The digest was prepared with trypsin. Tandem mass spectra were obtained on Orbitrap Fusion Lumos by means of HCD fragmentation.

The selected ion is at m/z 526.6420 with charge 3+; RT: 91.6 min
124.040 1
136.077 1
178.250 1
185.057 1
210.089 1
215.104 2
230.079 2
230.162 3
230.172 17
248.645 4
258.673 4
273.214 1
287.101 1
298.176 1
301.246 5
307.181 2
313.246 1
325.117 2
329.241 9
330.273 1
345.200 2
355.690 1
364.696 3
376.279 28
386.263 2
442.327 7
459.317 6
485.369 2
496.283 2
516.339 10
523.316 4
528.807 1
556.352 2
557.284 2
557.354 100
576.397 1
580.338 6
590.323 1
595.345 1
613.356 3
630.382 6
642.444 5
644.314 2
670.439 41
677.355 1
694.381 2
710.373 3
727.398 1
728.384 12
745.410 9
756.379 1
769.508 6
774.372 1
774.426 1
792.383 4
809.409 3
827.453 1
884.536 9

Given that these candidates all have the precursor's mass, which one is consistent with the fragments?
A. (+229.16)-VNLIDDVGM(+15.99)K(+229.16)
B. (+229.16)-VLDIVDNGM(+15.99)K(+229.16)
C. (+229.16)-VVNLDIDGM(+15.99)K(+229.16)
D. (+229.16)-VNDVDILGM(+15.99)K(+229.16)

Choice B, (+229.16)-VLDIVDNGM(+15.99)K(+229.16). Matches (b and y ions) = 4 for A, 11 for B, 4 for C and 4 for D.

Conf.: 99%
Fragment assignments: 215.104 (internal VD) | 230.079 (internal DN) | 230.172 (whole tag) | 287.101 (internal DNG) | 301.246 (a1+) | 329.241 (b1+) | 376.279 (y1+) | 442.327 (b2+) | 459.317 (y2-CH4SO+) | 516.339 (y3-CH4SO+) | 523.316 (y2+) | 557.354 (b3+) | 580.338 (y3+) | 630.382 (y4-CH4SO+) | 642.444 (a4+) | 670.439 (b4+) | 677.355 (y4-NH3+) | 694.381 (y4+) | 745.410 (y5-CH4SO+) | 769.508 (b5+) | 792.383 (y5-NH3+) | 809.409 (y5+) | 884.536 (b6+)